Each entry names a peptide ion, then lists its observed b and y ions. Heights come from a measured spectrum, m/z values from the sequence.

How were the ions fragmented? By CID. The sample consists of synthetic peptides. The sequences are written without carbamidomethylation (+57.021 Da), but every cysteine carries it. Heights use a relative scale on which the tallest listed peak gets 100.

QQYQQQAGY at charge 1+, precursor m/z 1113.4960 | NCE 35
[420.188, 29] [b3]
[438.198, 13] [y4]
[548.246, 42] [b4]
[566.257, 26] [y5]
[676.305, 55] [b5]
[694.315, 23] [y6]
[804.363, 45] [b6]
[857.379, 100] [y7]
[875.401, 97] [b7]
[932.422, 58] [b8]
[985.437, 3] [y8]

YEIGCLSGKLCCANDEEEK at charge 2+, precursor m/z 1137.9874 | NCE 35
[405.198, 3] [y3]
[406.197, 2] [b3]
[534.241, 15] [y4]
[623.249, 3] [b5]
[649.268, 7] [y5]
[698.298, 1] [y11++]
[736.333, 5] [b6]
[763.310, 12] [y6]
[770.324, 3] [y13++]
[823.365, 4] [b7]
[826.866, 3] [y14++]
[834.348, 12] [y7]
[871.371, 2] [b15++]
[880.387, 3] [b8]
[906.882, 10] [y15++]
[935.392, 26] [y16++]
[935.892, 21] [b16++]
[991.934, 100] [y17++]
[994.378, 21] [y8]
[1000.413, 5] [b17++]
[1008.482, 14] [b9]
[1056.456, 8] [y18++]
[1064.935, 6] [b18++]
[1121.566, 25] [b10]
[1154.409, 27] [y9]
[1267.493, 43] [y10]
[1281.597, 14] [b11]
[1395.588, 10] [y11]
[1441.627, 6] [b12]
[1452.609, 33] [y12]
[1512.664, 9] [b13]
[1539.641, 40] [y13]
[1626.707, 7] [b14]
[1652.725, 14] [y14]
[1741.734, 27] [b15]
[1812.756, 2] [y15]
[1869.778, 4] [y16]
[1870.777, 11] [b16]
[1982.862, 2] [y17]

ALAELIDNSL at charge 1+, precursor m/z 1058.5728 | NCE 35
[385.208, 7] [b4]
[498.292, 27] [b5]
[561.288, 10] [y5]
[611.376, 50] [b6]
[674.372, 10] [y6]
[726.403, 30] [b7]
[803.415, 7] [y7]
[840.446, 27] [b8]
[874.452, 9] [y8]
[927.478, 100] [b9]

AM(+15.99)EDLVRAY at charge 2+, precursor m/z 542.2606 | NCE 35
[182.081, 9] [y1]
[219.080, 19] [b2]
[253.118, 16] [y2]
[254.648, 1] [y4++]
[348.122, 12] [b3]
[409.219, 86] [y3]
[416.205, 21] [b7++]
[451.724, 50] [b8++]
[463.149, 12] [b4]
[506.742, 17] [y8++]
[508.288, 47] [y4]
[576.233, 20] [b5]
[621.372, 22] [y5]
[675.302, 35] [b6]
[736.399, 33] [y6]
[831.403, 32] [b7]
[865.441, 100] [y7]
[902.440, 16] [b8]

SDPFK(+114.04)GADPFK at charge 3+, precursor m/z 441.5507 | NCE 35
[147.113, 1] [y1]
[203.066, 22] [b2]
[289.153, 1] [y5++]
[300.119, 3] [b3]
[317.663, 2] [y6++]
[345.166, 23] [b5++]
[373.677, 4] [b6++]
[391.234, 16] [y3]
[409.196, 10] [b7++]
[447.187, 5] [b4]
[466.709, 6] [b8++]
[506.261, 12] [y4]
[512.267, 3] [y8++]
[560.793, 100] [y9++]
[577.298, 6] [y5]
[588.770, 5] [b10++]
[618.306, 2] [y10++]
[634.320, 25] [y6]
[689.325, 1] [b5]

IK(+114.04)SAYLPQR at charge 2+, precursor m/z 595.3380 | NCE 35
[175.119, 1] [y1]
[303.178, 1] [y2]
[339.184, 2] [b5++]
[356.229, 23] [b2]
[400.230, 57] [y3]
[443.261, 9] [b3]
[444.253, 2] [b7++]
[513.314, 20] [y4]
[514.298, 11] [b4]
[538.796, 30] [y8++]
[676.378, 16] [y5]
[677.362, 20] [b5]
[747.415, 18] [y6]
[790.446, 31] [b6]
[834.447, 100] [y7]
[1015.557, 2] [b8]

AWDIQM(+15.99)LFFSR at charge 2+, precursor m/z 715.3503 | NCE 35
[258.124, 27] [b2]
[262.151, 24] [y2]
[373.151, 57] [b3]
[409.219, 96] [y3]
[472.737, 5] [y7++]
[486.235, 20] [b4]
[529.279, 4] [y8++]
[556.288, 84] [y4]
[586.792, 7] [y9++]
[614.293, 12] [b5]
[669.372, 38] [y5]
[679.832, 9] [y10++]
[761.329, 16] [b6]
[816.407, 54] [y6]
[874.413, 37] [b7]
[944.466, 100] [y7]
[1021.481, 55] [b8]
[1057.550, 30] [y8]
[1168.550, 24] [b9]
[1172.577, 82] [y9]
[1255.582, 7] [b10]

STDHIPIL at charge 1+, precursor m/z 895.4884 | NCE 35
[441.173, 14] [b4]
[554.257, 100] [b5]
[592.382, 1] [y5]
[651.310, 2] [b6]
[764.394, 12] [b7]

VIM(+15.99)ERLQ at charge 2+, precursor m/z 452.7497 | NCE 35
[147.076, 5] [y1]
[213.160, 27] [b2]
[260.160, 4] [y2]
[346.673, 25] [y5++]
[360.195, 20] [b3]
[379.715, 4] [b6++]
[403.215, 31] [y6++]
[416.262, 9] [y3]
[489.238, 3] [b4]
[545.304, 28] [y4]
[645.339, 5] [b5]
[692.340, 100] [y5]
[758.423, 16] [b6]
[805.424, 3] [y6]

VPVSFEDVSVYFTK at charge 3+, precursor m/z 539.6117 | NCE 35
[197.128, 2] [b2]
[279.650, 6] [y4++]
[296.197, 6] [b3]
[329.184, 8] [y5++]
[372.700, 28] [y6++]
[383.229, 3] [b4]
[395.229, 8] [y3]
[422.234, 13] [y7++]
[479.748, 6] [y8++]
[530.297, 23] [b5]
[558.292, 45] [y4]
[657.361, 31] [y5]
[659.340, 13] [b6]
[661.319, 2] [y11++]
[710.853, 5] [y12++]
[744.393, 95] [y6]
[759.380, 5] [y13++]
[774.367, 100] [b7]
[843.461, 3] [y7]
[873.435, 37] [b8]
[958.488, 2] [y8]
[960.467, 8] [b9]
[1059.536, 10] [b10]

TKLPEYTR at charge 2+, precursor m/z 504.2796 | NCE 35
[230.150, 30] [b2]
[343.234, 39] [b3]
[389.708, 2] [y6++]
[439.230, 2] [y3]
[453.756, 2] [y7++]
[569.329, 2] [b5]
[665.325, 100] [y5]
[778.409, 55] [y6]

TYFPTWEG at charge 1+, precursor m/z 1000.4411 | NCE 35
[391.161, 4] [y3]
[412.187, 2] [b3]
[589.262, 100] [y5]
[610.287, 4] [b5]
[736.330, 56] [y6]
[796.366, 54] [b6]
[925.409, 43] [b7]